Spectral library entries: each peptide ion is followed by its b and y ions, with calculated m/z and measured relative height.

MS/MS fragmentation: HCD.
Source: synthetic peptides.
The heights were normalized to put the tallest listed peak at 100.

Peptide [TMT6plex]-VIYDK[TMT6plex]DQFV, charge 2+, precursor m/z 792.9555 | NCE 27
329.24 32 b1
393.21 2 y3
442.32 17 b2
539.34 8 b5++
596.85 100 b6++
605.39 6 b3
660.88 32 b7++
720.41 42 b4
734.42 57 b8++
865.50 25 y5
980.53 5 y6
1143.59 11 y7
1256.67 16 y8

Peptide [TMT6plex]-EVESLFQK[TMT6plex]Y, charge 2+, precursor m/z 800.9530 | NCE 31
359.21 80 b1
458.28 41 b2
539.34 55 y2
587.32 84 b3
667.40 51 y3
674.36 58 b4
710.42 100 b8++
787.44 75 b5
814.47 77 y4
927.55 28 y5
934.51 56 b6
1014.58 76 y6
1062.57 50 b7
1143.62 64 y7
1242.69 60 y8

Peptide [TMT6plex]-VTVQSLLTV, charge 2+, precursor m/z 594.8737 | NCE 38
118.09 4 y1
219.13 45 y2
329.24 7 b1
332.22 3 y3
430.29 20 b2
445.30 1 y4
529.35 45 b3
657.41 44 b4
744.45 100 b5
857.53 52 b6
970.61 10 b7

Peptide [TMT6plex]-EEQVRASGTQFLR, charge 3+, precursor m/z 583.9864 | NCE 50
175.12 100 y1
288.20 10 y2
359.21 46 b1
435.27 9 y3
436.25 8 b5++
471.76 1 b6++
488.26 66 b2
515.28 4 b7++
543.79 8 b8++
563.33 6 y4
594.31 6 b9++
616.31 60 b3
658.34 5 b10++
664.38 3 y5
715.38 16 b4
721.40 10 y6
808.43 13 y7
879.47 16 y8
1187.62 1 b9
1391.74 1 y12